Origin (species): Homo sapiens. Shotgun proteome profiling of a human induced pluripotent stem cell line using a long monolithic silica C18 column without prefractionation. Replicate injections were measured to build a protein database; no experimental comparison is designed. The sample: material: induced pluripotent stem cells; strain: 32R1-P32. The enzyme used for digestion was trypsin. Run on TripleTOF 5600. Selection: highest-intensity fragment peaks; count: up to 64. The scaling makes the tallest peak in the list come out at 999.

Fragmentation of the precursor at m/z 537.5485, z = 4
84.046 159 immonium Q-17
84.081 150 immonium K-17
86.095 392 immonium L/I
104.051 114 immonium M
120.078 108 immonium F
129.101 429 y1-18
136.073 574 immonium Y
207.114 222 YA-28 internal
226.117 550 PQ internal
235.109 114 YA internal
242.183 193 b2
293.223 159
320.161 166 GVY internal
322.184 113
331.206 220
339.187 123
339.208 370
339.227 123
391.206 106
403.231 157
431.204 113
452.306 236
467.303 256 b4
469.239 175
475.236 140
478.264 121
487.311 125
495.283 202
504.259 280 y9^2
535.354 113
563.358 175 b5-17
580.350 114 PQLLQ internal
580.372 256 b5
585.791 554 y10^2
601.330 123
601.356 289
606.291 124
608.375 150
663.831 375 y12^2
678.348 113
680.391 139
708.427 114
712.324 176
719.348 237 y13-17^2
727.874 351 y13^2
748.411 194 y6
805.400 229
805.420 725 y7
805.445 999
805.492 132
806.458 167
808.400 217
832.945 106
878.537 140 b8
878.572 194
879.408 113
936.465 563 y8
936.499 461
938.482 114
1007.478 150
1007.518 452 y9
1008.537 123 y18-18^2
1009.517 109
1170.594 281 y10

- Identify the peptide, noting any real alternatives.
  LKPQLLQGVYAMGFNRPSK (very high, 99%)

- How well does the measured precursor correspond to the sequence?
  Theory gives m/z 537.5503; the error is then -3.4 ppm.

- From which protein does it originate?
  ATP-dependent RNA helicase DDX19A (DDX19A, Q9NUU7), residues 98 to 116; the same sequence is also encoded elsewhere (other genes: 1).

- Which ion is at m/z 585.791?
  m/z 585.791 is due to y10^2, that is, the last 10 residues (YAMGFNRPSK), charge 2+.